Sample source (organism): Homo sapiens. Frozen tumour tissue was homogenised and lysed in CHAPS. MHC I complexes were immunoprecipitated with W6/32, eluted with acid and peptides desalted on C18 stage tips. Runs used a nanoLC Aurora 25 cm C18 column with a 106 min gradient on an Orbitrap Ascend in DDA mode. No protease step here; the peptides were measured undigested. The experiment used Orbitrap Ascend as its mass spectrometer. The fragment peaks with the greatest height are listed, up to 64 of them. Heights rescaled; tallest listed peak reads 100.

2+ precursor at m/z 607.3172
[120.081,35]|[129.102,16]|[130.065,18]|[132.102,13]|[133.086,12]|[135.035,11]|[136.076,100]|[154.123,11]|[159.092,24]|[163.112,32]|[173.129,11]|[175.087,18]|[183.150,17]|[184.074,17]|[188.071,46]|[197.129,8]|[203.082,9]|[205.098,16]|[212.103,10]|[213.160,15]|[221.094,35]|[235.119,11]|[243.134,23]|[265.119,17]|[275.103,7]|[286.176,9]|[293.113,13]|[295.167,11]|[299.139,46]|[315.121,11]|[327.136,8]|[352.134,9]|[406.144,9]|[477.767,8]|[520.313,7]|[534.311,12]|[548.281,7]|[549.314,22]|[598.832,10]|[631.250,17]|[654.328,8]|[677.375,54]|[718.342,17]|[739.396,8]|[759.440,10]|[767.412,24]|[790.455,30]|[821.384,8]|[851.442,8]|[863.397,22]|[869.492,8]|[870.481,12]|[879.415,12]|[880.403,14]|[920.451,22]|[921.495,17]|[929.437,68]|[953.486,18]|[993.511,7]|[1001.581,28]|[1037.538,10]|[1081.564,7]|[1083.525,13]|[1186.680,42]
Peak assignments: 132.102: y1 +L, 759.440: y6, 327.136: b2 +YY, 654.328: b5 +QKA, 767.412: b6 +I, 953.486: b7 +W, 243.134: y2-H2O, 869.492: y7-H2O, 870.481: y7-NH3, 299.139: a2, 136.076: Imm-Y, 159.092: Imm-W
Assignment: YYQKAIWEL - secure, 99%
PTMs: none | Elemental formula: C60H84N12O15 | Matched intensity: 25% | Bonds covered: 6 of 8 | Protein: Butyrophilin-like protein 8 (BTNL8, Q6UX41) | Protein positions: 121-129 | Order taken from the database: K4-A5
Probably co-isolated: EYMIQFNRL (2+), giving 293.113: b2, 549.314: y4, 677.375: y5, 790.455: y6, 921.495: y7